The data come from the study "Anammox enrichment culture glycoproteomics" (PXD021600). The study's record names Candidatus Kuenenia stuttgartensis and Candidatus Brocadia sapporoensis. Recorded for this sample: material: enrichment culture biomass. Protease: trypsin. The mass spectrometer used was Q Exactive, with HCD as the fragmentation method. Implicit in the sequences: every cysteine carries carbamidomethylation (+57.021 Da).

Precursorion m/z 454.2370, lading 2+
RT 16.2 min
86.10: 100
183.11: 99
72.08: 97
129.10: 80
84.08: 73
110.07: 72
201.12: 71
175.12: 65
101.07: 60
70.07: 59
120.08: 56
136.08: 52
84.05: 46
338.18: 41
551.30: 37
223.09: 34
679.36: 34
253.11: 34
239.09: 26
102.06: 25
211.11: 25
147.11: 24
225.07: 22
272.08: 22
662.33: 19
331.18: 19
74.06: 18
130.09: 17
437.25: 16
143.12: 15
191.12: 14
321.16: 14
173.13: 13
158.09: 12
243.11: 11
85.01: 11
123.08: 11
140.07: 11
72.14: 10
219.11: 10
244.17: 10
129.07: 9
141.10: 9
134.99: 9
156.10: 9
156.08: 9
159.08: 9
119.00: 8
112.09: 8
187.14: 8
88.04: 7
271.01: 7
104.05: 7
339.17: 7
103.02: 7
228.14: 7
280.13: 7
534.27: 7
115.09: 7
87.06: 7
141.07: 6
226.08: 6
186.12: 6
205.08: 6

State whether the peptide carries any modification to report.
No, none to report.

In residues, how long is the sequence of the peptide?
Number of residues: 7.

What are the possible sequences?
1) EVQNVYR (near certain, 99%)

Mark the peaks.
Imm-V (72.08), a2 (201.12), y1 (175.12), Imm-Q (101.07), Imm-Y (136.08), Imm-E-H2O (84.05), y2 (338.18), y4 (551.30), y5 (679.36), a1 (102.06), b2-H2O (211.11), y5-NH3 (662.33), y3 (437.25), y2-NH3 (321.16), y1-NH3 (158.09), Imm-R-NH3 (112.09), b3-H2O (339.17), y4-NH3 (534.27), Imm-N (87.06)

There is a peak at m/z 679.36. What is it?
m/z 679.36, ion y5, the last 5 residues (QNVYR), charge 1+.

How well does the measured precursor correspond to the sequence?
Since the calculated m/z is 454.2352, the error works out to +3.9 ppm.